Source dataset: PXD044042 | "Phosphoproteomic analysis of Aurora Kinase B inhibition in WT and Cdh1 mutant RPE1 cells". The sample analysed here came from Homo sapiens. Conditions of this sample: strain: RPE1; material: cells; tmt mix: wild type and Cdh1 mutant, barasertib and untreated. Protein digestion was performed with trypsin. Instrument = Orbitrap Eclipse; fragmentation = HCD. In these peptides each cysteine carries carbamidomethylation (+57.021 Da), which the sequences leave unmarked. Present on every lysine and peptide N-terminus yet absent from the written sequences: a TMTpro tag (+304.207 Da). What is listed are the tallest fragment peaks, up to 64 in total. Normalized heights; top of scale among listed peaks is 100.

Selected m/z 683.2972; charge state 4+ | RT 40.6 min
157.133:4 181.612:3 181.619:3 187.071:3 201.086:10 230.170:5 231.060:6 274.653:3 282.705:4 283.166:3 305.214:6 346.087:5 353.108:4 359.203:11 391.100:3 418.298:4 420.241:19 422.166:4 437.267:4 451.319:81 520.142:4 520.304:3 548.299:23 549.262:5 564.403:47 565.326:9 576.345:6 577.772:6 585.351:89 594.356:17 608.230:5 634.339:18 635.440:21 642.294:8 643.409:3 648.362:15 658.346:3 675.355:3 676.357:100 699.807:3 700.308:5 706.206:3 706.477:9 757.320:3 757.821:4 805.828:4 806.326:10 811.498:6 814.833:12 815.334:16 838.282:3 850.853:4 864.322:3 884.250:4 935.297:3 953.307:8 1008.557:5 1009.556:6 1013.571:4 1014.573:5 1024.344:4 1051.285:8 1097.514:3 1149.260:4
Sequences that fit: {"DQQPS(ph)GS(ph)EGEDDDAEAALK": "good, 90%"}
Mods: phosphorylation on S5 and phosphorylation on S7; Elemental formula: C93[13C]14H172N24[15N]4O50P2; Calculated monoisotopic mass: 2729.1603 Da; Mass error: -0.2 ppm; Explained intensity: 50%; Bond coverage: 7 of 18; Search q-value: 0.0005; Protein's organism: Homo sapiens; Measured neutral mass: 2729.160 Da; Order not fixed by the main ion series: P4-E15
Matched peaks: 676.357 [b3]; 451.319 [y1]; 564.403 [y2]; 548.299 [b2]; 635.440 [y3]; 420.241 [b1]; 648.362 [a3]; 201.086 [internal AE]; 706.477 [y4]; 305.214 [intact tag]; 231.060 [internal DD]; 346.087 [internal DDD]; 282.705 [y2++]; 187.071 [internal EG]; 520.304 [a2]; 658.346 [b3-H2O]